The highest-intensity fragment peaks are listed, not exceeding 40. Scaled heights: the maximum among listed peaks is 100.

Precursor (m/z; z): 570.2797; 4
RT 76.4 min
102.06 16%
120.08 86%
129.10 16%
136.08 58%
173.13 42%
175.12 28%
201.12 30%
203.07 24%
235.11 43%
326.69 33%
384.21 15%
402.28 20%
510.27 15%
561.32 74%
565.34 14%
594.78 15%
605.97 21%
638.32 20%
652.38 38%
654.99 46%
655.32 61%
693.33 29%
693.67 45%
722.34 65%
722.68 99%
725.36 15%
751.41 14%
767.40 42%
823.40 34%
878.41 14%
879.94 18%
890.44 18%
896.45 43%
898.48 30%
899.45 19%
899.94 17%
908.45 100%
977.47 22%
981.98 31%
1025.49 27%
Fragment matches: y15 2+ = 908.45, y18 3+ 13C = 722.68, immonium F = 120.08, y18 3+ = 722.34, y16 3+ 13C = 655.32, immonium Y = 136.08, y16 3+ = 654.99, y17 3+ 13C = 693.67, y7 = 896.45, a2 = 173.13, y6 = 767.40, y5 = 652.38, y13 2+ = 823.40, y5 2+ = 326.69, y16 2+ = 981.98, b2 = 201.12, y17 3+ = 693.33, y1 = 175.12, y8 = 1025.49, int SD = 203.07, y15 3+ = 605.97, y3 = 402.28, y14 2+ = 879.94, y15-NH3 2+ = 899.94, immonium E = 102.06, y6 2+ = 384.21, y9 2+ = 594.78, y4 = 565.34
Proposed sequence: ISDFGLSRDVYEEDSYVKR - confident, 99%
Elemental formula: C100H152N26O35
Calculated mass: 2277.0913 Da
Explained intensity: 78%
Bonds covered: 14 of 18

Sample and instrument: The material is from Homo sapiens. Recorded for this sample: material: cultured breast cancer cells. Proteolytic enzyme: trypsin. Fragmented using HCD.